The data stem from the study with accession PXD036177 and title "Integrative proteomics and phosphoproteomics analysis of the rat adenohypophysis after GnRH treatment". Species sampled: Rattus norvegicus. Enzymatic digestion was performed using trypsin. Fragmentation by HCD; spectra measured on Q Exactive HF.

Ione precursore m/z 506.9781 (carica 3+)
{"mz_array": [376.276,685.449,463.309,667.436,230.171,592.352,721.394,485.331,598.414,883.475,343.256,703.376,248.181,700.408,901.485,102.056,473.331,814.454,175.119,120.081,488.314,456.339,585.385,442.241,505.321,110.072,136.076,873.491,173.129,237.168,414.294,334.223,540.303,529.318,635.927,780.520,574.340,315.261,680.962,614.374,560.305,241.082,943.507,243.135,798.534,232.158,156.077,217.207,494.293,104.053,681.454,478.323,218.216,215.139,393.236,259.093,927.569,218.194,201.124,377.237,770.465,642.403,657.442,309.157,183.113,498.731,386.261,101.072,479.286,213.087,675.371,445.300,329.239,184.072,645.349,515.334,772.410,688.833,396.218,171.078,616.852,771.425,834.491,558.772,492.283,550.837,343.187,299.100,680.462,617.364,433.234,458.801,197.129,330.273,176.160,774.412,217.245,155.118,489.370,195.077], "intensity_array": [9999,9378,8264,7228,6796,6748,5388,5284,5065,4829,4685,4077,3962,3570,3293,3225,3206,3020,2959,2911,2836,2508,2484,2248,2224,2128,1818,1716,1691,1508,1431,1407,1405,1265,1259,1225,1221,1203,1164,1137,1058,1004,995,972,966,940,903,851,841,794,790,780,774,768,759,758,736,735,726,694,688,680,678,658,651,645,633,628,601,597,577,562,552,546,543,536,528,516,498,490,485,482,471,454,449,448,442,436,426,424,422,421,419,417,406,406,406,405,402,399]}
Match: (+229.16)-LAALSIEESK(+229.16) (0.99)
Mods: a TMT 6/10/11-plex tag on the N-terminus and a TMT 6/10/11-plex tag on K10
Calculated mass: 1517.9071 Da
Precursor error: +3.6 ppm
Explained intensity: 50%
Cleavages seen: 9 of 9
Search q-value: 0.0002
Observed mass: 1517.912 Da
Annotation: 102.056 imm. E, 173.129 internal-LS-CO, 183.113 internal-LS-H2O, 201.124 internal-LS, 215.139 internal-IE-CO, 230.171 tag ion, 232.158 y2^2, 241.082 internal-EE-H2O, 243.135 internal-IE, 259.093 internal-EE, 315.261 a1, 343.256 b1, 376.276 y1, 414.294 b2, 445.300 y2-H2O, 463.309 y2, 485.331 b3, 574.340 y3-H2O, 592.352 y3, 598.414 b4, 667.436 b5-H2O, 685.449 b5, 721.394 y4, 780.520 b6-H2O, 798.534 b6, 927.569 b7